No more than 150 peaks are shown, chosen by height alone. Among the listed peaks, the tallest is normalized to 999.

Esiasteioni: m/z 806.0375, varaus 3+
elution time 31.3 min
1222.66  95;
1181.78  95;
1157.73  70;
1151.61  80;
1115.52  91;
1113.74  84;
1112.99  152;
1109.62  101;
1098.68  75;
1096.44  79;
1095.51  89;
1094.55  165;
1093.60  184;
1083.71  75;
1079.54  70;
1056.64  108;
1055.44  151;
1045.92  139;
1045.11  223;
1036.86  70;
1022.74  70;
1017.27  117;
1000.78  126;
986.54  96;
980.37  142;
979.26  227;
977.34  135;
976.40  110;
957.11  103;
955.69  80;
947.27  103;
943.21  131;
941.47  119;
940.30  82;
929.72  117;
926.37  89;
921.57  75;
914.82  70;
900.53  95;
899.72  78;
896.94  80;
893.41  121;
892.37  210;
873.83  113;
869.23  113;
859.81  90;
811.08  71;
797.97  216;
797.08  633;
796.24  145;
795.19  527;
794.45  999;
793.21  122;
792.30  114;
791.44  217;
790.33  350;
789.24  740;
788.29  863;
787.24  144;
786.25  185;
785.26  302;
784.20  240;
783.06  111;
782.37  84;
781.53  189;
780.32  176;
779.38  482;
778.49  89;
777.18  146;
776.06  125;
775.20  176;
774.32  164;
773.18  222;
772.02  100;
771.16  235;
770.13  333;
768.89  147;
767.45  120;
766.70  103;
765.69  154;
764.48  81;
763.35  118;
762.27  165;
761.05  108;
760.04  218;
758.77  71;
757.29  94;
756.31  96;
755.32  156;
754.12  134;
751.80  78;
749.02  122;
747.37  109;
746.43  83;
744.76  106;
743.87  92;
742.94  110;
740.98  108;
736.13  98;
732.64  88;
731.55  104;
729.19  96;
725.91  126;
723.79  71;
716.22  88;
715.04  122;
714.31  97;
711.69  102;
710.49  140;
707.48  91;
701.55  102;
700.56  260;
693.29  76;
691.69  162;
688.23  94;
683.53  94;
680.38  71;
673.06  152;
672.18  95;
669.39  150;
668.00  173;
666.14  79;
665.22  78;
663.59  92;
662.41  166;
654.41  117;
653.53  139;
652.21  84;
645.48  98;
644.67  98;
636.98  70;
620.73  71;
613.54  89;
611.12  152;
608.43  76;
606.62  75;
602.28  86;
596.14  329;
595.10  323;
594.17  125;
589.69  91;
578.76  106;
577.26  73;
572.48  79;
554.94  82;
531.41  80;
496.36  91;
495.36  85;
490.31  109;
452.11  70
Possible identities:
- QAQHTLKDC[+57.0215]LQNSLC[+57.0215]EAEDR [99%]
Mods: carbamidomethylation on C9 and carbamidomethylation on C15 | Formula: C96H158N32O37S2 | Calculated mass: 2415.0907 Da | Error: -0.0 ppm | Cleavages seen: 7 of 19 | Measured neutral mass: 2415.091 Da
Marked peaks: 490.31 (y4); 779.38 (y6); 892.37 (y7); 1093.60 (y9); 668.00 (y11++); 1045.11 (y17++); 899.72 (b15++); 662.41 (b11++ or b6-NH3); 780.32 (y6 iso1); 893.41 (y7 iso1)

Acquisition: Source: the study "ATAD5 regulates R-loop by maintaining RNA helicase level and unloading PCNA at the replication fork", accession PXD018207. Biological source: Homo sapiens. HEK293T nuclear extracts, Strep-Tactin pull-down of Strep-tagII-ATAD5, desthiobiotin elution, SDS-PAGE, in-gel trypsin digestion; EASY-nLC 1200 with PepMap C18 column, Orbitrap Fusion Lumos MS/MS. Recorded for this sample: strain: HEK293T; material: nuclear extract; extract: Strep-Tactin pull-down. Digestion protease: trypsin. Which instrument and fragmentation? Orbitrap Fusion Lumos and CID. The fragment scans are low resolution (about ±0.5 m/z).